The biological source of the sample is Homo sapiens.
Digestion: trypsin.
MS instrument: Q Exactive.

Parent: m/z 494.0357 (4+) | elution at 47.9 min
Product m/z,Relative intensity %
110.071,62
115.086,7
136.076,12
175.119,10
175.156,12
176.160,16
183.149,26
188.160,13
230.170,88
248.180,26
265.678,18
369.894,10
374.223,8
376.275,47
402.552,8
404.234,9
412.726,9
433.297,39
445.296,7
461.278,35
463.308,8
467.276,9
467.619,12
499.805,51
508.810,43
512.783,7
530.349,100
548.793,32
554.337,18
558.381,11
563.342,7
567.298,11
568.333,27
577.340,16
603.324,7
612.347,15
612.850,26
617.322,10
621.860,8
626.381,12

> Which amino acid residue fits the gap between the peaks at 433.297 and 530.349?
gap=97.052; residue=proline (P); residue mass=97.053

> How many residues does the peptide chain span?
Its length is 11 residues.

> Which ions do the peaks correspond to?
y1 +K[TMT6plex] at 376.275; y2 +G at 433.297; y3 +P at 530.349; y3^2 at 265.678; b5^2 at 548.793; b6^2 +H at 617.322; b5-H3PO4^2 at 499.805; b6-H3PO4^2 at 568.333; immonium H at 110.071; tag ion at 230.170

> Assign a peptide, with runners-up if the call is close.
1) [TMT6plex]-S[Phospho]VK[TMT6plex]QDHPLPGK[TMT6plex] (99%)